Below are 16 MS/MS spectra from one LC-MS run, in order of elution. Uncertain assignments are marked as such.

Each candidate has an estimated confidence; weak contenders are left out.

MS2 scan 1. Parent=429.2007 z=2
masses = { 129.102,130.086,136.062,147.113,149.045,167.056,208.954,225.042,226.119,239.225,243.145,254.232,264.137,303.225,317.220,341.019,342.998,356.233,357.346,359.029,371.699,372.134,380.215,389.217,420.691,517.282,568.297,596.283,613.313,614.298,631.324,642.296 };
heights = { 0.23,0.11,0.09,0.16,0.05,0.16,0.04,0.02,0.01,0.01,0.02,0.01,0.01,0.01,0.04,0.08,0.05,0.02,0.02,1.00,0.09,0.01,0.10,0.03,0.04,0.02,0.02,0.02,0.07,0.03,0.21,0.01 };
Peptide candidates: {"KNS[Phospho]MGIK": "85%"}
Modifications: phosphorylation on S3
Organism: Homo sapiens
Peak annotations:
129.102 y1-H2O
631.324 y6-H3PO4
147.113 y1
130.086 y1-NH3
380.215 p-H3PO4++
613.313 b6-H3PO4
420.691 p-NH3++
317.220 y3
243.145 b2
517.282 y5-H3PO4
226.119 b2-NH3

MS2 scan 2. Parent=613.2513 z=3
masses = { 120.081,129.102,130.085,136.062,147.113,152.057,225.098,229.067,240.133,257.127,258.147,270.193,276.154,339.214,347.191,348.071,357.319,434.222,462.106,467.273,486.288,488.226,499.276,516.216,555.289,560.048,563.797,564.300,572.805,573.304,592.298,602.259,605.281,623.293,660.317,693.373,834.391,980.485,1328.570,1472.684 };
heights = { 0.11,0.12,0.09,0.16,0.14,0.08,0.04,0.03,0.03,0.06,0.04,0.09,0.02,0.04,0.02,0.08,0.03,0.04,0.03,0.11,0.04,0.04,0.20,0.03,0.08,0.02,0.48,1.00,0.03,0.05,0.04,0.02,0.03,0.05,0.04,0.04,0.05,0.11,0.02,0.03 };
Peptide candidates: unassigned

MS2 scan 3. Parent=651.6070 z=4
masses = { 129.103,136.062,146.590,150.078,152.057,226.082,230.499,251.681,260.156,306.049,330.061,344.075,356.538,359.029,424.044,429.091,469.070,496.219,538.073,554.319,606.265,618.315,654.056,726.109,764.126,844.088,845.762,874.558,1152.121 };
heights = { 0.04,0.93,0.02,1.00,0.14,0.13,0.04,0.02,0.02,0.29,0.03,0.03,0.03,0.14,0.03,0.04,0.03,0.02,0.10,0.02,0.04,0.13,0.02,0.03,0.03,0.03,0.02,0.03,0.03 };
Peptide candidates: unknown

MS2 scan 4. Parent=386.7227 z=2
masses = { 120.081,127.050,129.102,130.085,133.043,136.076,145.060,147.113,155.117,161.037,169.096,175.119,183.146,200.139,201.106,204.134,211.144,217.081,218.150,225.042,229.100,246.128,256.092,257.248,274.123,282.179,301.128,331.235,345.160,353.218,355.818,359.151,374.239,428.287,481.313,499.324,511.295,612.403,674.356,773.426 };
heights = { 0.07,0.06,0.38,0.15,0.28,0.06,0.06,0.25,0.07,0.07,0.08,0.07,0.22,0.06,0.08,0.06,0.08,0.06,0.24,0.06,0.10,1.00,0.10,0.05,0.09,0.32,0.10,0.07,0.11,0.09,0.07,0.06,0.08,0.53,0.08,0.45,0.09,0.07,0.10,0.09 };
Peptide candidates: {"MAAAPALK": "60%"}
Peak annotations:
246.128 a3
428.287 y4
499.324 y5
129.102 y1-H2O
282.179 int PAL
147.113 y1
130.085 y1-NH3
345.160 b4
274.123 b3
353.218 int APAL
169.096 int AP
331.235 y3

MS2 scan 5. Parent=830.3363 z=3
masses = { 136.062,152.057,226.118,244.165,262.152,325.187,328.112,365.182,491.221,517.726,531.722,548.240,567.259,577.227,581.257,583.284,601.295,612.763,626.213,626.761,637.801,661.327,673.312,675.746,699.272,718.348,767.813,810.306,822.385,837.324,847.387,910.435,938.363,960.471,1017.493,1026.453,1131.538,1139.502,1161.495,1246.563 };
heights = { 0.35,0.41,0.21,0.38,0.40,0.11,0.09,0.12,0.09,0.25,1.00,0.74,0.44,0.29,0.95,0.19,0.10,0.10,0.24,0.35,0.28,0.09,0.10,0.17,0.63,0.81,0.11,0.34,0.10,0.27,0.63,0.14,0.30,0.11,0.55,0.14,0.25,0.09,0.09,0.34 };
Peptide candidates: {"[Gln->pyro-Glu]-QESC[Carbamidomethyl]S[Phospho]PHHPQVLAQQGSGSS[Phospho]PK": "70%", "[Gln->pyro-Glu]-QESC[Carbamidomethyl]S[Phospho]PHHPQVLAQQGSGS[Phospho]SPK": "10%", "[Gln->pyro-Glu]-QESC[Carbamidomethyl]S[Phospho]PHHPQVLAQQGS[Phospho]GSSPK": "5%"}
Organism: Homo sapiens
Peak annotations, taking the likeliest candidate:
699.272 y7
244.165 y2
626.761 b11-H3PO4++
810.306 y8-NH3
938.363 y9-NH3
577.227 b10-H3PO4++
626.213 b10++
675.746 b11++
365.182 y8-H3PO4++
767.813 b13++
325.187 int PQV
601.295 y7-H3PO4
1139.502 y11
328.112 b3

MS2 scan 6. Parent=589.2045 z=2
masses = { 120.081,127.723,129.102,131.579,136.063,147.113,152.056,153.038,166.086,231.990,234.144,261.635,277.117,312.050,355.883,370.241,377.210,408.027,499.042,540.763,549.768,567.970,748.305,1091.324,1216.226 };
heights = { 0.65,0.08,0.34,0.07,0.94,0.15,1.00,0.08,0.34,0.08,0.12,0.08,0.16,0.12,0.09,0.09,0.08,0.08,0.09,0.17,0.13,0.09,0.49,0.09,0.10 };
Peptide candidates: no confident match

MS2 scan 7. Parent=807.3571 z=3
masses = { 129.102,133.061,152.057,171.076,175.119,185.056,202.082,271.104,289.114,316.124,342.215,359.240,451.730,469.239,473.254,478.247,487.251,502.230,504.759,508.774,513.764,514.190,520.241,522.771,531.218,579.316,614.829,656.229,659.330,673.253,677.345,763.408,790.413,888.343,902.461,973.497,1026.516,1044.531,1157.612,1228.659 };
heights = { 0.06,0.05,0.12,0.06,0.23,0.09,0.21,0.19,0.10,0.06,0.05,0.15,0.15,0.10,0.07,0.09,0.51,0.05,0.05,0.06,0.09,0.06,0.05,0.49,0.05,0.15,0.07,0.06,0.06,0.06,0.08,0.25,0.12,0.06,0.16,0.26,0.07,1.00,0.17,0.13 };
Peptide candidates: {"KSVSTSSPAGAAIASTSGASNNSSS[Phospho]N": "60%", "KSVSTSSPAGAAIASTSGASNNSS[Phospho]SN": "10%", "KSVSTSSPAGAAIASTSGAS[Phospho]NNSSSN": "5%", "KSVSTSSPAGAAIASTS[Phospho]GASNNSSSN": "5%"}
Peak annotations, taking the likeliest candidate:
1044.531 b12
487.251 b11++
522.771 b12++
973.497 b11
202.082 y2-H3PO4
1157.612 b13
902.461 b10
579.316 b13++
451.730 b10++
1228.659 b14
289.114 y3-H3PO4
478.247 b11-H2O++
513.764 b12-H2O++
677.345 b7
1026.516 b12-H2O
614.829 b14++
316.124 int SNN
659.330 b7-H2O
133.061 y1

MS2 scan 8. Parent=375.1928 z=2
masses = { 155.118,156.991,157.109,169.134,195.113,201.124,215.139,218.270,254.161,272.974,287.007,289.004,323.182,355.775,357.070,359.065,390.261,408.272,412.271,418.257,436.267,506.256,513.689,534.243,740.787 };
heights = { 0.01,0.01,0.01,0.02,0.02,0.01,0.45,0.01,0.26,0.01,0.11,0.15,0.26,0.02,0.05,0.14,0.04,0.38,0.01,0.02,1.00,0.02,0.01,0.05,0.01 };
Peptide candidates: none found

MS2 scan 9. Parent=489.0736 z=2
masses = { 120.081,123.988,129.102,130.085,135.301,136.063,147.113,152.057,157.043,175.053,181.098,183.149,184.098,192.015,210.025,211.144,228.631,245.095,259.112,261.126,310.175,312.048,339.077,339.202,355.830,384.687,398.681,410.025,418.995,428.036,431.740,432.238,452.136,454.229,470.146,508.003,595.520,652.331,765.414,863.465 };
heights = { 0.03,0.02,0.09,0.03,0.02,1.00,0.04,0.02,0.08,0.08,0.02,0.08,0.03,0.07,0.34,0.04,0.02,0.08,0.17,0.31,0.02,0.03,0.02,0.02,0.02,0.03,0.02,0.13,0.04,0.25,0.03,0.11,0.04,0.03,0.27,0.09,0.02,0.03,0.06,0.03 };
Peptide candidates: unknown

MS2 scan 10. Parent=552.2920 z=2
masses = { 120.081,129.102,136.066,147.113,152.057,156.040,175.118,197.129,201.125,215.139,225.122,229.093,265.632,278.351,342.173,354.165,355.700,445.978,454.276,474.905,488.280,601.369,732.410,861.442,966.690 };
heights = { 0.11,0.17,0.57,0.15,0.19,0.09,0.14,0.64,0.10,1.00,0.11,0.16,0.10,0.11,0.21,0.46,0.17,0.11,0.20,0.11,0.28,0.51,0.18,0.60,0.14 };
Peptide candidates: {"EIEMLNNLK": "98%"}
Modifications: none
Organism: Homo sapiens
Peak annotations:
215.139 a2
861.442 y7
601.369 y5
354.165 b3-H2O
488.280 y4
732.410 y6
129.102 y1-H2O
229.093 int NN
147.113 y1
225.122 b2-H2O

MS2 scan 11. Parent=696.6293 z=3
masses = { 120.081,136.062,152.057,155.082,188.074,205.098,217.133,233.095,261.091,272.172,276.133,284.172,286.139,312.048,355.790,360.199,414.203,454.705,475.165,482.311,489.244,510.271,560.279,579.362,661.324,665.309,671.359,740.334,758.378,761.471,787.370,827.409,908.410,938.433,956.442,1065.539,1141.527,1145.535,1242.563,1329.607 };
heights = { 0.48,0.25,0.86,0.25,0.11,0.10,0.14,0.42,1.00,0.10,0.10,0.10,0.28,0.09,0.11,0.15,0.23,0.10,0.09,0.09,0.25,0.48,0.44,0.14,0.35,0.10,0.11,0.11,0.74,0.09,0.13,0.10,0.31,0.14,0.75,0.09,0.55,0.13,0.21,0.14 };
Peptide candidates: {"MEVGPFSTGQES[Phospho]PTAENAR": "99%"}
Modifications: phosphorylation on S12
Organism: Homo sapiens
Peak annotations:
261.091 b2
956.442 y9-H3PO4
758.378 y7
1141.527 y11-H3PO4
120.081 imm(F)
560.279 y5
233.095 a2
661.324 y6
286.139 int EVG
489.244 y4
155.082 int GP
414.203 y8-H3PO4++
1242.563 y12-H3PO4
360.199 y3
1329.607 y13-H3PO4
787.370 y15-H3PO4++
827.409 y8-H3PO4
665.309 y13-H3PO4++

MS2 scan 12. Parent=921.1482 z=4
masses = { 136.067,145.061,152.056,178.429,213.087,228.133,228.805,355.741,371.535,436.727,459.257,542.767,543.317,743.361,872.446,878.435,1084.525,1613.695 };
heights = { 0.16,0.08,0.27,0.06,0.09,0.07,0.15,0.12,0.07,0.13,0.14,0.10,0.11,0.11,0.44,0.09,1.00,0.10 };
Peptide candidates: unknown

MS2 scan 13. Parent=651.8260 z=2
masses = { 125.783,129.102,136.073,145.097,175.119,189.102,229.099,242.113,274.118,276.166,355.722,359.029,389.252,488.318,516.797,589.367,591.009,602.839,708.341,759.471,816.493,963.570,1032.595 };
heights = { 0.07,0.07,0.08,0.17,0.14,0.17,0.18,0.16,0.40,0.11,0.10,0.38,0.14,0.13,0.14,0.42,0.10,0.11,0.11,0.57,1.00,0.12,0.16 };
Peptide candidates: {"TAS[Phospho]FGGITVLTR": "95%"}
Modifications: phosphorylation on S3
Organism: Homo sapiens
Peak annotations:
816.493 y8
759.471 y7
589.367 y5
145.097 a2
242.113 b3-H3PO4
389.252 y3
175.119 y1
516.797 y10-H3PO4++
488.318 y4
963.570 y9
276.166 y2
602.839 p-H3PO4++

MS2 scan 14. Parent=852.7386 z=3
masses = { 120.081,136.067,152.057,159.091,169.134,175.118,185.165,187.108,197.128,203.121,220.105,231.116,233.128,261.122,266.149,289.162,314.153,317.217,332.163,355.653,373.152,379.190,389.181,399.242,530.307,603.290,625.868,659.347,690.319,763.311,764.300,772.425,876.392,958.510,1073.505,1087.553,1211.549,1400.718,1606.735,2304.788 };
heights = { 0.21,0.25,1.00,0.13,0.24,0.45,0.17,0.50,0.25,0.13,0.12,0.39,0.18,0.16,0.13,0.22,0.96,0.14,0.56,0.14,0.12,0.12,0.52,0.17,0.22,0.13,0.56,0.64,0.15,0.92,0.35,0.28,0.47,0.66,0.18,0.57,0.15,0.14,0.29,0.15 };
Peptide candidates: {"IVVHC[Carbamidomethyl]NNNQDFQEWLEQLNR": "90%"}
Modifications: carbamidomethylation on C5
Organism: Homo sapiens
Peak annotations:
958.510 y7
659.347 y5
1087.553 y8
175.118 y1
772.425 y6
289.162 y2
530.307 y4
120.081 imm(F)
185.165 a2
159.091 imm(W)

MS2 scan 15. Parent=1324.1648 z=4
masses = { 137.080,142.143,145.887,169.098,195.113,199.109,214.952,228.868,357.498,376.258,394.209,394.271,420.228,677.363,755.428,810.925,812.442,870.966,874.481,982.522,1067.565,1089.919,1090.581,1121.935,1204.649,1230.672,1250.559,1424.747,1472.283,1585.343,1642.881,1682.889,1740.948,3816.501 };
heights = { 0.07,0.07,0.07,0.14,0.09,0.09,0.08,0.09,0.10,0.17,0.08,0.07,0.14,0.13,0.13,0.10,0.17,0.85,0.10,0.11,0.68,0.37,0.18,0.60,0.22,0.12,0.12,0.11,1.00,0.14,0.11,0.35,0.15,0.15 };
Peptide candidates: no confident match

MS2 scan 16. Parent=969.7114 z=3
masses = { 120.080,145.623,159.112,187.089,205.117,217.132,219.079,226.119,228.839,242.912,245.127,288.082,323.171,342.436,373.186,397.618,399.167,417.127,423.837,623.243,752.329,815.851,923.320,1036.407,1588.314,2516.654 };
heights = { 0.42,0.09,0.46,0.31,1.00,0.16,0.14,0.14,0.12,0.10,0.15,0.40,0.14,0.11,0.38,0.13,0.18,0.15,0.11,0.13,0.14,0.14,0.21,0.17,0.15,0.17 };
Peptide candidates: {"DDGEMGGNFLNPFQSESYS[Phospho]PSMTMSV": "45%", "DDGEMGGNFLNPFQSES[Phospho]YSPSMTMSV": "5%", "DDGEMGGNFLNPFQSESY[Phospho]SPSMTMSV": "5%"}
Peak annotations, taking the likeliest candidate:
205.117 y2
120.080 imm(F)
288.082 b3
373.186 int PFQ
923.320 b9
1036.407 b10
217.132 int PF-CO
245.127 int PF
417.127 b4
752.329 y7
219.079 int SM

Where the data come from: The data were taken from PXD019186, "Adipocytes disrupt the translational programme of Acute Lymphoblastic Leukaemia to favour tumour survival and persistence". Taxonomy: Homo sapiens. The study asks how bone marrow adipocytes change the signalling of acute lymphoblastic leukaemia cells. Nalm-6 cells were co-cultured with 3T3-L1 adipocytes or pre-adipocytes for 24 or 72 h, then profiled by label-free phosphoproteomics. There were two biological replicates per condition, each injected twice. Experimental condition: strain: Nalm-6; material: leukaemia cells isolated from co-culture; health: acute lymphoblastic leukaemia; medium: RPMI 1640 with 10% FBS; extract: phosphopeptides (TiO2 enrichment). Proteins were subjected to digestion with trypsin. Spectra were acquired on Q Exactive.